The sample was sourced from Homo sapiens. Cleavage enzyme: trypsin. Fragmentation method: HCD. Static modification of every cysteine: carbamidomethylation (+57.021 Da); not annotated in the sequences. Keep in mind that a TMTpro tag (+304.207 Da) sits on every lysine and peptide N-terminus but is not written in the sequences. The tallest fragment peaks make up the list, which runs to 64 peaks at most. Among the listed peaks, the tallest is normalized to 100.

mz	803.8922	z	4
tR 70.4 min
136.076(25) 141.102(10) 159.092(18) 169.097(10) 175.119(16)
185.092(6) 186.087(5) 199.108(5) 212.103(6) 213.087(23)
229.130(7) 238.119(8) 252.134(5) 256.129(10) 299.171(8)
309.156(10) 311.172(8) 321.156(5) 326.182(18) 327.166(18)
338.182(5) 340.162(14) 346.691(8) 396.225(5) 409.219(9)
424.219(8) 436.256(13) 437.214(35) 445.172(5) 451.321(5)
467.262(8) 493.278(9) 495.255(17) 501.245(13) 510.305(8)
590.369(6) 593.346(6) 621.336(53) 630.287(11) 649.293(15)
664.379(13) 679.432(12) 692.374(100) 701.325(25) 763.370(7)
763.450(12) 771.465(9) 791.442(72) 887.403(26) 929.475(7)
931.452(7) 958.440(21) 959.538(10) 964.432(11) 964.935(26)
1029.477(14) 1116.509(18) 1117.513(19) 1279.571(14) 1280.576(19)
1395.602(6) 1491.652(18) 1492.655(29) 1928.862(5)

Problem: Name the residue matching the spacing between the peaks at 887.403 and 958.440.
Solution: The separation is 71.037, consistent with alanine (A) at residue mass 71.037.

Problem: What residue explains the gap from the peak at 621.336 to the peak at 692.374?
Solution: For a gap of 71.038, the match is alanine (A), with residue mass 71.037.

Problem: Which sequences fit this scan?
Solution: MGQAVPAPTGAPPGGQPDYSAAWAEYYR
Probability: 99%
Competing matches: nothing close

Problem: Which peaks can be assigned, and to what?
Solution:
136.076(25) [immonium Y] 141.102(10) [internal PA-CO] 159.092(18) [immonium W] 169.097(10) [internal PA] 175.119(16) [y1]
185.092(6) [internal PD-CO] 186.087(5) [internal GQ] 199.108(5) [internal PT] 212.103(6) [internal PGG] 213.087(23) [internal PD]
229.130(7) [n/a] 238.119(8) [internal PTG-H2O] 252.134(5) [internal PPG] 256.129(10) [internal PTG] 299.171(8) [internal QAV]
309.156(10) [internal PPGG] 311.172(8) [n/a] 321.156(5) [y2-NH3] 326.182(18) [n/a] 327.166(18) [internal APTG]
338.182(5) [y2] 340.162(14) [internal PGGQ] 346.691(8) [n/a] 396.225(5) [internal QAVP] 409.219(9) [n/a]
424.219(8) [internal PAPTG] 436.256(13) [b1] 437.214(35) [internal PPGGQ] 445.172(5) [n/a] 451.321(5) [n/a]
467.262(8) [n/a] 493.278(9) [b2] 495.255(17) [internal PAPTGA] 501.245(13) [y3] 510.305(8) [n/a]
590.369(6) [n/a] 593.346(6) [n/a] 621.336(53) [b3] 630.287(11) [y4] 649.293(15) [n/a]
664.379(13) [a4] 679.432(12) [n/a] 692.374(100) [b4] 701.325(25) [y5] 763.370(7) [n/a]
763.450(12) [a5] 771.465(9) [n/a] 791.442(72) [b5] 887.403(26) [y6] 929.475(7) [n/a]
931.452(7) [n/a] 958.440(21) [y7] 959.538(10) [b7] 964.432(11) [y17 2+] 964.935(26) [n/a]
1029.477(14) [y8] 1116.509(18) [y9] 1117.513(19) [y9 13C] 1279.571(14) [y10] 1280.576(19) [y10 13C]
1395.602(6) [n/a] 1491.652(18) [y12] 1492.655(29) [y12 13C] 1928.862(5) [n/a]